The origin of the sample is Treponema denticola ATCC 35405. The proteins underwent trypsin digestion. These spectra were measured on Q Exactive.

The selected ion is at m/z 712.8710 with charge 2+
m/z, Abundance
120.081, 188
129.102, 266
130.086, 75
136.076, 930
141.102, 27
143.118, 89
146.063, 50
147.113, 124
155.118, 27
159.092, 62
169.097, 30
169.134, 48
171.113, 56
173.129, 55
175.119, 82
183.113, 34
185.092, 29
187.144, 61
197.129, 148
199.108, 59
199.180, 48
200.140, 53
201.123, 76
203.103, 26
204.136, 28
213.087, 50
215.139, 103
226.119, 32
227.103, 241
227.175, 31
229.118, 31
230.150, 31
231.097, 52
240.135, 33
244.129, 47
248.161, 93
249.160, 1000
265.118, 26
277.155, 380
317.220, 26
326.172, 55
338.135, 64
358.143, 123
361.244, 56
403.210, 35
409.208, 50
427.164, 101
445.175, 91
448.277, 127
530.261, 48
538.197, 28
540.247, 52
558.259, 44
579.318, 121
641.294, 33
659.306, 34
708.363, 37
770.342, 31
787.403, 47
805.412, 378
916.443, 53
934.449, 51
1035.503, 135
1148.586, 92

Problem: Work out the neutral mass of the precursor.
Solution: The value is 1423.727 Da, the product of (m/z − 1.00728) and 2.

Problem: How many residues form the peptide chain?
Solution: 12 amino acid residues.

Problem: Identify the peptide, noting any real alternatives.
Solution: YIITEPEMSLTK, probability 0.99

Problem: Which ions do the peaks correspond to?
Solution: y1 = 147.11; y2 = 248.16; y3 = 361.24; y4 = 448.28; y5 = 579.32; y6 = 708.36; y7 = 805.41; y7^2+ = 403.21; y8 = 934.45; y9 = 1035.50; y10 = 1148.59; b2 = 277.16; y1-H2O = 129.10; y1-NH3 = 130.09; y2-H2O = 230.15; y7-H2O = 787.40; y8-H2O = 916.44; a2 = 249.16; internal SL-CO = 173.13; internal SL-H2O = 183.11; internal IT-CO = 187.14; internal IT-H2O = 197.13; internal EP-CO = 199.11; internal II-CO = 199.18; internal SL = 201.12; internal TE-CO = 203.10; internal TE-H2O = 213.09; internal IT = 215.14; internal EP = 227.10; internal II = 227.18; internal TE = 231.10; internal PEM = 358.14; internal PEMS = 445.18; internal PEMSL = 558.26; internal PEMSLT = 659.31; Y immonium = 136.08

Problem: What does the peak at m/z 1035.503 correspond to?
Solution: mz=1035.503; ion=y9; description=the last 9 residues (TEPEMSLTK), charge 1+

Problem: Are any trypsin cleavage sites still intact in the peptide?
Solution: No site was missed.

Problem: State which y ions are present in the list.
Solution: y1, y2, y3, y4, y5, y6, y7, y8, y9 and y10.

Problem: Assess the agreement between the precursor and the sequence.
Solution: Referenced to the computed m/z of 712.8707, the error is +0.4 ppm.